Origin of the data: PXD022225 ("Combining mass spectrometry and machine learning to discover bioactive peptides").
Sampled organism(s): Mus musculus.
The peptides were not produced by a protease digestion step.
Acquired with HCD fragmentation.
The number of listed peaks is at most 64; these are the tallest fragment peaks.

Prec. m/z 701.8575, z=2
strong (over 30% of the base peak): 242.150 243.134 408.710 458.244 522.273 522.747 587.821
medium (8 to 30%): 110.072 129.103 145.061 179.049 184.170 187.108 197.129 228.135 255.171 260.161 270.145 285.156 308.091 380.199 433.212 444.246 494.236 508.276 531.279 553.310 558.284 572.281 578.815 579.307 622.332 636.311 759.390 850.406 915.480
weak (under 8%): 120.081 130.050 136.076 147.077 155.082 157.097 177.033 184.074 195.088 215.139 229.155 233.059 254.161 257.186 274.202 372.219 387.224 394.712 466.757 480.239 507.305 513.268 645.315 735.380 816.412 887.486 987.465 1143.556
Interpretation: [Acetyl]-ADPRGPVDHGVQI
Assignment confidence: confident, 99%
Modifications: acetylation on the N-terminus; Chemical formula: C60H95N19O20; Theoretical neutral mass: 1401.7001 Da; Explained intensity: 46%; Backbone bonds with an ion: 7 of 12; Source protein: Cingulin (Cgn, P59242); Location: 2-14; Precursor neutral mass: 1401.700 Da; Residues the ladder does not order: A1-D2, P3-P6, Q12-I13
Annotation: y2 = 260.161, y5 = 553.310, y11^2 = 587.821, b6 = 636.311, b7 = 735.380, b8 = 850.406, b9 = 987.465, b9^2 = 494.236, b10^2 = 522.747, b11 = 1143.556, b11^2 = 572.281, y2-18 = 242.150, y2-17 = 243.134, y11-18^2 = 578.815, y11-17^2 = 579.307, internal GVQ = 285.156, internal PRGPV = 507.305, internal PRGPVD = 622.332, immonium H = 110.072